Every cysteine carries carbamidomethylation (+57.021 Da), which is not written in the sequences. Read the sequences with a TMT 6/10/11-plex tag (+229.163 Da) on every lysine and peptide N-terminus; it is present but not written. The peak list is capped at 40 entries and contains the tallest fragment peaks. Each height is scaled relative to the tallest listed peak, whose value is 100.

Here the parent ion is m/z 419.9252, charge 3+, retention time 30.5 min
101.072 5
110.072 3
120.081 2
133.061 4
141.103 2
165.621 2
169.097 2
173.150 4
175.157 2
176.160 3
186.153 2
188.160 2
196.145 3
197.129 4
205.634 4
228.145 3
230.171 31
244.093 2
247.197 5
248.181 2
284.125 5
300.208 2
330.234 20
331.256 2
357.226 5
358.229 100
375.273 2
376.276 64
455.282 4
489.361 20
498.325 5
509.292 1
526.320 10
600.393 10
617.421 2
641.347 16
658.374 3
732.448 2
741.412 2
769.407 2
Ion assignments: 376.276: y1, 489.361: y2, 617.421: y3, 732.448: y4, 358.229: b1, 455.282: b2, 526.320: b3, 641.347: b4, 769.407: b5, 600.393: y3-NH3, 509.292: b3-NH3, 330.234: a1, 498.325: a3, 741.412: a5, 141.103: int(PA-CO), 169.097: int(PA), 244.093: int(DQ), 284.125: int(PAD), 101.072: imm. Q, 230.171: tag ion
Candidate: QPADQLK, firm
PTMs: only the fixed ones
Elemental formula: C50[13C]8H98N12[15N]2O16
Theoretical neutral mass: 1256.7494 Da
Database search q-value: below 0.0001
From protein: Nebulin (Neb, A0A571BF58)
Protein positions: 3902-3908
Species: Mus musculus
Measured neutral mass: 1256.754 Da

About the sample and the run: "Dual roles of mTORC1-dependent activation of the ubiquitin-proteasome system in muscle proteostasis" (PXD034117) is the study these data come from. Taxonomy: Mus musculus. Cleavage enzyme: trypsin. The instrument in this experiment was Q Exactive HF.